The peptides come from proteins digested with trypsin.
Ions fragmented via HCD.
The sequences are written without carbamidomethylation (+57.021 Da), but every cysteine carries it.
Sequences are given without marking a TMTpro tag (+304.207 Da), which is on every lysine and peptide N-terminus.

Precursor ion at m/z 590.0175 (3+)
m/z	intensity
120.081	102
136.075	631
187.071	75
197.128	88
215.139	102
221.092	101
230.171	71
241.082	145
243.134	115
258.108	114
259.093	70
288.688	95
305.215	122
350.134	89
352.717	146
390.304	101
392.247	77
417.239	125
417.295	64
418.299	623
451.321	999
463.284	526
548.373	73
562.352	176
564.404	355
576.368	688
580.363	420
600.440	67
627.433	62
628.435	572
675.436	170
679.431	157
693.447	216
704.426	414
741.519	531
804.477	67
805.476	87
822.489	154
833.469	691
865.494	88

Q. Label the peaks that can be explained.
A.
ion	m/z
y_1 +K	451.321
y_2 +L	564.404
y_3 +E	693.447
y_4 +E	822.489
b_1 +S	392.247
b_2 +A	463.284
b_3 +L	576.368
b_4 +Q	704.426
b_5 +E	833.469
y_3-H2O	675.436
y_4-H2O	804.477
a_3	548.373
a_5	805.476
internal EL-CO	215.139
internal EE-H2O	241.082
internal EL	243.134
internal QE	258.108
internal EE	259.093
whole tag	305.215

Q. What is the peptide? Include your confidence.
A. SALQELEELK, almost certain

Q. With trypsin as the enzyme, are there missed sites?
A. Count: 0.

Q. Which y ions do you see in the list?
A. y1, y2, y3 and y4.

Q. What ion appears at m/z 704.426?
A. The signal at m/z 704.426 corresponds to b_4, namely the first 4 residues (SALQ), charge 1+.